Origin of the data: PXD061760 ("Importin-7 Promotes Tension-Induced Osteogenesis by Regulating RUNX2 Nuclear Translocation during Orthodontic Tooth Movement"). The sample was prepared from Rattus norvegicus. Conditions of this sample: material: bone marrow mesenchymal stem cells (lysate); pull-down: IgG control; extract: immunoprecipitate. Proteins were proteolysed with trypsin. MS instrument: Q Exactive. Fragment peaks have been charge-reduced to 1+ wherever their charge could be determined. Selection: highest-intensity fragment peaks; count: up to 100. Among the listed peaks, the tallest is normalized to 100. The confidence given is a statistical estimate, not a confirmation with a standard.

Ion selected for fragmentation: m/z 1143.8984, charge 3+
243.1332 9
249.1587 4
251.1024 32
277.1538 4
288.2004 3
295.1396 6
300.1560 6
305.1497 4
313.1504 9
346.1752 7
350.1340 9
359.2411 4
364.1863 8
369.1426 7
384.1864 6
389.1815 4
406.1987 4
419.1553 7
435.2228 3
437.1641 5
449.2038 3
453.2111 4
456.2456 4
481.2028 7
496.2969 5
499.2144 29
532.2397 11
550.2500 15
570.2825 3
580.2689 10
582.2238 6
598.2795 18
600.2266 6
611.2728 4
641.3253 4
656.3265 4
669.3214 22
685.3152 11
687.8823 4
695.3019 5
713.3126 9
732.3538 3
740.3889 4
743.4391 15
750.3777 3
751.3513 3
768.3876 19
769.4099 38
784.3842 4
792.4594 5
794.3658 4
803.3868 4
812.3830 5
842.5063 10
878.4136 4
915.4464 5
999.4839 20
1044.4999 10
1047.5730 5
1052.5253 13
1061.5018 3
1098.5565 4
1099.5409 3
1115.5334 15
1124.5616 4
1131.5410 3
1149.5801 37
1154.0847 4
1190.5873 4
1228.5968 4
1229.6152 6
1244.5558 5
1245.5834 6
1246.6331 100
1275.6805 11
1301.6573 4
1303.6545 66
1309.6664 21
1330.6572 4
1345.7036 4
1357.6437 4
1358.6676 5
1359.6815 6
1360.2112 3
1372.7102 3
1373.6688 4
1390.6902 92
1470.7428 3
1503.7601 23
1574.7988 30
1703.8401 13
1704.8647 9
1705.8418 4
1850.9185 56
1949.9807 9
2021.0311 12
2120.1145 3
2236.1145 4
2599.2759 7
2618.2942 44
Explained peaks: y2 +LR 288.2004, y3 +A 359.2411, y4 +H 496.2969, y5 +C(cam) 656.3265, y6 +L 769.4099, y9 +PAD 1052.5253, y10 +P 1149.5801, y11 +P 1246.6331, y12 +G 1303.6545, y13 +S 1390.6902, y14 +I 1503.7601, y15 +A 1574.7988, y16 +E 1703.8401, y17 +F 1850.9185, y18 +V 1949.9807, y19 +A 2021.0311, y20 +V 2120.1145, y25 2618.2942, y25^2+ 1309.6664, b2 +SY 251.1024, b3 +I 364.1863, b5 +EG 550.2500, b6 +Y 713.3126, b7 +V 812.3830, y11-NH3 1229.6152, y13-NH3 1373.6688, b3-H2O 346.1752, b5-H2O 532.2397, b6-H2O 695.3019, b7-H2O 794.3658, a6 685.3152, a7 784.3842, int. IE 243.1332, int. YI-CO 249.1587, int. YI 277.1538, int. PSQ-H2O 295.1396, int. IEG 300.1560, int. PSQ 313.1504, int. EGY 350.1340, int. PSQA 384.1864, int. YIE 406.1987, int. EGYV 449.2038, int. PSQAD 499.2144, int. PSQADV 598.2795
First choice: SYIEGYVPSQADVAVFEAISGPPPADLC(cam)HALR [99%]
Modifications: carbamidomethylation on C28
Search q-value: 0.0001
Protein's organism: Rattus norvegicus
Precursor neutral mass: 3428.673 Da
Stretches of unproven order: S1-Y2, E4-G5, P8-D12, P24-D26, L31-R32